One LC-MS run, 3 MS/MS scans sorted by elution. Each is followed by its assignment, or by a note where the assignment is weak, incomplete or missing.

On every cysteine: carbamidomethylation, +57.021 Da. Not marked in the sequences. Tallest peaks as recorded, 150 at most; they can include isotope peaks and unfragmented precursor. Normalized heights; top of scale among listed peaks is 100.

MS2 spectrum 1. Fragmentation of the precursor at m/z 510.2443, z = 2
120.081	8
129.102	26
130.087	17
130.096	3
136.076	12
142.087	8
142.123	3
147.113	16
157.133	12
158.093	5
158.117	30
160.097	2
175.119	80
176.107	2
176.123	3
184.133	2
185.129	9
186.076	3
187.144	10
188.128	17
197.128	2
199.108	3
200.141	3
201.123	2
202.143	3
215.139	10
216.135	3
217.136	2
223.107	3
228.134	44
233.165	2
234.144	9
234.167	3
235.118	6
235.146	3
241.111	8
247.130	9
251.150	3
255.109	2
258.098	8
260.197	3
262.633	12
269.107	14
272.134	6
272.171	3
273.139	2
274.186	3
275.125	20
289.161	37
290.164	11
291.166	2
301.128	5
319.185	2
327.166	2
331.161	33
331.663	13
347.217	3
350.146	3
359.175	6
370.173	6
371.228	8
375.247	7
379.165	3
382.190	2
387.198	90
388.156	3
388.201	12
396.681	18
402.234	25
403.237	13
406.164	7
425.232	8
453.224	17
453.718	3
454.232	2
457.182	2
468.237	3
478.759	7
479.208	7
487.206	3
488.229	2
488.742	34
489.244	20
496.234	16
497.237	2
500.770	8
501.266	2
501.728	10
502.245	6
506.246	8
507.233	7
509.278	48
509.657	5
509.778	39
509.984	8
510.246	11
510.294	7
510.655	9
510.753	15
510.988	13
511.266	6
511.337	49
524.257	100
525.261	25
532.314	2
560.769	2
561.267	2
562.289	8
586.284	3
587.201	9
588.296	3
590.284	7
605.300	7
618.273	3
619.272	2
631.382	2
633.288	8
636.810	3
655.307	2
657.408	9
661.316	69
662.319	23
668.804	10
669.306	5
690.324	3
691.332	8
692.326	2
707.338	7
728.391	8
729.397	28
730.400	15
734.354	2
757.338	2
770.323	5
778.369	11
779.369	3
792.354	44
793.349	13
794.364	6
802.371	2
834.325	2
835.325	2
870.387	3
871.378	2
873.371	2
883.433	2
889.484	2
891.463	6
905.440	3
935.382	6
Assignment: (carb)-ALMHHPDR [high]
Error: -2.6 ppm | Observed mass: 1018.474 Da | Order not fixed by the main ion series: P6-D7
Peak labels:
- y4, 524.257
- y3, 387.198
- y1, 175.119
- y5, 661.316
- y6, 792.354
- b2, 228.134
- y5++, 331.161
- y4 isotope, 525.261
- y5 isotope, 662.319
- internal HH, 275.125
- y6++, 396.681
- y7++, 453.224
- b4, 496.234
- internal MH, 269.107
- y5++ isotope, 331.663
- y3 isotope, 388.201
- y4++, 262.633
- parent++, 510.246
- parent-NH3++, 501.728
- internal HH-CO, 247.130
- internal MH-CO, 241.111
- y4-H2O, 506.246
- b5, 633.288
- a5, 605.300
- internal MHH, 406.164
- y4-NH3, 507.233
- y3-NH3, 370.173
- y2-H2O, 272.134
- b3, 359.175
- internal HP, 235.118
- y1-NH3, 158.093
- y1 isotope, 176.123
- internal HHPD, 487.206
- a4, 468.237
- a2, 200.141
- internal HPD, 350.146
- y7, 905.440
- internal LMH, 382.190
- b4 isotope, 497.237
- y2-H2O isotope, 273.139

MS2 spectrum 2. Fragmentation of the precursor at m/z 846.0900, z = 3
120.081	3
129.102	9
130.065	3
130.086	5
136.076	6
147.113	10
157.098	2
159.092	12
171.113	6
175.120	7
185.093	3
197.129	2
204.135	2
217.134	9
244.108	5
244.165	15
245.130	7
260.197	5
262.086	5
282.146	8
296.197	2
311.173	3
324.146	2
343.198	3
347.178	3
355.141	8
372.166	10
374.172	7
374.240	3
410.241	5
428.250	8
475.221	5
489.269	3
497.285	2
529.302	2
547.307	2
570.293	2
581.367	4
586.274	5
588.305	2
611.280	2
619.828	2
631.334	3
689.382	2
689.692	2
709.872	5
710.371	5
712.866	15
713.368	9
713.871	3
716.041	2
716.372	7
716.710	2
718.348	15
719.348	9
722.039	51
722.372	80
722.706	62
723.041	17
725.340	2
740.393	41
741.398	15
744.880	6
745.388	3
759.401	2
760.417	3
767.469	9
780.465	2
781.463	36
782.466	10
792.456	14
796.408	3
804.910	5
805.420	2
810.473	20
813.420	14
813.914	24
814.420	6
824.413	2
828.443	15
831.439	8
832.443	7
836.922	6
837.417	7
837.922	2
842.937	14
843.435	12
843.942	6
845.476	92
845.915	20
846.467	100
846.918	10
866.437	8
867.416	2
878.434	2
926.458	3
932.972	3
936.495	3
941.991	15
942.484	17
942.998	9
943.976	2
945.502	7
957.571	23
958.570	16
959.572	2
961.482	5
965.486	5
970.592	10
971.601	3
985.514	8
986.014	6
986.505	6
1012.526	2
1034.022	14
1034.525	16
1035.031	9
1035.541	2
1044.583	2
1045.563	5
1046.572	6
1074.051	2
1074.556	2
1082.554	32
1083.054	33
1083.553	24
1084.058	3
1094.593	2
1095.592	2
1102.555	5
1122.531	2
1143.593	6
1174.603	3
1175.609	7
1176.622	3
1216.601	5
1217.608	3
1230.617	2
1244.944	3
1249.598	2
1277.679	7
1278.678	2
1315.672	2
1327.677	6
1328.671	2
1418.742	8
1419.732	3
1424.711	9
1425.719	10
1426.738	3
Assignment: WGQPPSPTPVPRPPDADPNTPSPK isolated at M+1 [fairly high]
Observed mass: 2535.248 Da (M+1 peak) | Order not fixed by the main ion series: W1-G2, P5-S6, P7-T8, P9-V10, P11-D15, A16-D17, P18-N19, P21-S22
Peak labels:
- y21+++ isotope, 722.372
- y21+++ 2nd isotope, 722.706
- y21+++, 722.039
- y7, 740.393
- y21++ isotope, 1083.054
- y21++, 1082.554
- y21++ 2nd isotope, 1083.553
- y18++ isotope, 942.484
- y21+++ 3rd isotope, 723.041
- y20++ isotope, 1034.525
- y2, 244.165
- y18++, 941.991
- y7 isotope, 741.398
- y16++, 842.937
- y20++, 1034.022
- imm. W, 159.092
- y16++ isotope, 843.435
- b3, 372.166
- y1, 147.113
- y1-H2O, 129.102
- y20++ 2nd isotope, 1035.031
- y4, 428.250
- b3-NH3, 355.141
- internal PPS, 282.146
- y8-H2O, 837.417
- y14++, 744.880
- y16++ 2nd isotope, 843.942
- b2, 244.108
- y4-H2O, 410.241
- y1-NH3, 130.086
- y9, 926.458
- y21++ 3rd isotope, 1084.058
- b15-H2O++, 796.408
- y14++ isotope, 745.388
- y20++ 3rd isotope, 1035.541
- y21-NH3++ isotope, 1074.556
- y21-NH3++, 1074.051
- y3-H2O++, 157.098
- y5, 529.302

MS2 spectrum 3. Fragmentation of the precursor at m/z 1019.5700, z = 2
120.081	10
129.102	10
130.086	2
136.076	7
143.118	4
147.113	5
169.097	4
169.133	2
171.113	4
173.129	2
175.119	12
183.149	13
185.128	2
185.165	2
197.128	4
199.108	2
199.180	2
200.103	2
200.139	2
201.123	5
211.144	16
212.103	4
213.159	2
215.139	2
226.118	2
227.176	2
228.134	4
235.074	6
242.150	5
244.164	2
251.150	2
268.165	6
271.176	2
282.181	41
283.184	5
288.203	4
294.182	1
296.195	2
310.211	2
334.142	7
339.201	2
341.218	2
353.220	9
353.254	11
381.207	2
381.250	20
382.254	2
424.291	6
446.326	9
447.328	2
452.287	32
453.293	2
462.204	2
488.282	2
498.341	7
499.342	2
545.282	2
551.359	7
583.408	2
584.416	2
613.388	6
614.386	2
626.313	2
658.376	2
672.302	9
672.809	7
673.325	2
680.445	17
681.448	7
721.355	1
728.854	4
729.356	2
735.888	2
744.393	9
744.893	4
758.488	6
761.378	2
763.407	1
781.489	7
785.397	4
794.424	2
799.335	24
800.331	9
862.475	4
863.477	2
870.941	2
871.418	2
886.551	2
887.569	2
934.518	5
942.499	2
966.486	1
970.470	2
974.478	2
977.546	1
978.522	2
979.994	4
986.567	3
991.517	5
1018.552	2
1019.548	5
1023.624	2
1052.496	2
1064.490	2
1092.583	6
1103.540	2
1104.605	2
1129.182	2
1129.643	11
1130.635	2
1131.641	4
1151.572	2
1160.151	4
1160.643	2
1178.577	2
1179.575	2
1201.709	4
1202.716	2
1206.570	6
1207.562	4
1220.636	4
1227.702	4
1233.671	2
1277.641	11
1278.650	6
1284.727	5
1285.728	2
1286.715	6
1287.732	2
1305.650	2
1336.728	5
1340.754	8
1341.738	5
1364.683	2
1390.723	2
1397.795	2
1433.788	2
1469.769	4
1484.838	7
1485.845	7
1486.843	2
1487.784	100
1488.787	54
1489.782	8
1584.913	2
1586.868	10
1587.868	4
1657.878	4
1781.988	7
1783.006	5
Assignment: AVPLAVPLGQTEVFQALQ(deam)R [low]; AVPLAVPLGQTEVFQ(deam)ALQR [low]
Observed mass: 2037.125 Da
Peak labels (top candidate):
- y13, 1487.784
- y13 isotope, 1488.787
- internal PLA, 282.181
- b5, 452.287
- b4, 381.250
- y1, 175.119
- y11, 1277.641
- a4, 353.254
- imm. F, 120.081
- y14, 1586.868
- y13++, 744.393
- y13 2nd isotope, 1489.782
- b6, 551.359
- a5, 424.291
- y9, 1092.583
- y11 isotope, 1278.650
- b3, 268.165
- internal PLA isotope, 283.184
- y17++, 934.518
- y8, 991.517
- y14 isotope, 1587.868
- a2, 143.118
- y13++ isotope, 744.893
- y10, 1220.636
- y7, 862.475
- b2, 171.113
- y13-H2O, 1469.769
- y15, 1657.878
- b5 isotope, 453.293
- y13-NH3++, 735.888
- y12, 1390.723
- internal VPL, 310.211
- y8-NH3, 974.478
- b4 isotope, 382.254
- y7 isotope, 863.477
- y4, 488.282
- internal PLGQTE, 626.313
- y6, 763.407

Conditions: Material from Homo sapiens was analysed. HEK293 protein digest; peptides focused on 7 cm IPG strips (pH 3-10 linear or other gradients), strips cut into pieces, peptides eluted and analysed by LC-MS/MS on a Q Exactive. Sample conditions: run type: fraction series; strain: HEK293; material: cells; dose: 250 µg peptide; fraction: 05. Protease: trypsin. Fragmentation was carried out by HCD.